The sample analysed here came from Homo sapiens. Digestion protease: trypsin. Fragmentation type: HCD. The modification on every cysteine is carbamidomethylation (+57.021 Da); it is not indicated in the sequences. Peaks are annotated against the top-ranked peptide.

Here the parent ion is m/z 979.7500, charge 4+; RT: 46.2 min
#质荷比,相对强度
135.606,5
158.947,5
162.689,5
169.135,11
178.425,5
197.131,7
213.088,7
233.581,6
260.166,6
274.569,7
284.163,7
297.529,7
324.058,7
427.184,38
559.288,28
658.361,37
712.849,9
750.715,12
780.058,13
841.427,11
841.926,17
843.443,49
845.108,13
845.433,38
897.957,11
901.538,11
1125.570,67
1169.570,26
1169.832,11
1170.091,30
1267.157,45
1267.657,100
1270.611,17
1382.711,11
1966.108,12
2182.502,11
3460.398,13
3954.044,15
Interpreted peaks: 901.54 (y8), 841.43 (y15++), 897.96 (y16++), 1125.57 (y21++), 750.72 (y21+++), 1267.16 (y24++), 845.11 (y24+++), 197.13 (b2), 559.29 (b5), 658.36 (b6), 843.44 (b8), 1382.71 (b13), 169.14 (a2), 213.09 (int(PD)), 284.16 (int(PVS)), 427.18 (int(PDVD)), 841.93 (y15++ M+1), 1267.66 (y24++ M+1)
Plausible peptides:
- PVYAQVGQPDVDLPVSPSDGVLPNSTHEDGILRPSMK isolated at M+1 [probable]
Molecular formula: C171H272N46O57S
Cleavages seen: 9 of 36
Protein: Tight junction protein 1 (TJP1, Q07157)
Location: 387-423
Protein's organism: Homo sapiens
Neutral mass: 3914.971 Da (M+1 peak)
Residues the ladder does not order: P1-V2, Y3-Q5, G7-Q8, P9-L13, P14-S16, P17-V21, P23-D29, G30-K37